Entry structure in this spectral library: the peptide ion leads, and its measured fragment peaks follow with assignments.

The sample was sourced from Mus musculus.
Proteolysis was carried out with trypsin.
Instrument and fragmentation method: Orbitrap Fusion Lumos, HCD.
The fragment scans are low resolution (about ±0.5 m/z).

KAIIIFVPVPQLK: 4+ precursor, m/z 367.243
129.10 8 y1-H2O
131.04 4
147.16 13 y1
149.09 4
169.14 20
197.15 17
198.16 6
199.62 4
219.13 14
226.13 24
227.14 4
233.10 6
243.14 13 y2-NH3 or y4++
243.63 5
247.10 4
260.17 14 y2
261.08 9
295.23 8 b3-H2O
296.19 4
313.13 17 b3
339.10 11
340.18 4
341.16 10 y6++
349.10 5
371.21 6 y3-NH3
398.24 8 a4
426.23 35 b4
427.23 10 b4 M+1
450.20 5
485.22 100 y4
486.19 24 y4 M+1
539.32 18 b5
540.37 6 b5 M+1
681.31 21 y6
682.35 9 y6 M+1
686.41 43 b6
687.36 20 b6 M+1
688.32 4
785.39 11 b7
786.40 9
Confidence: secure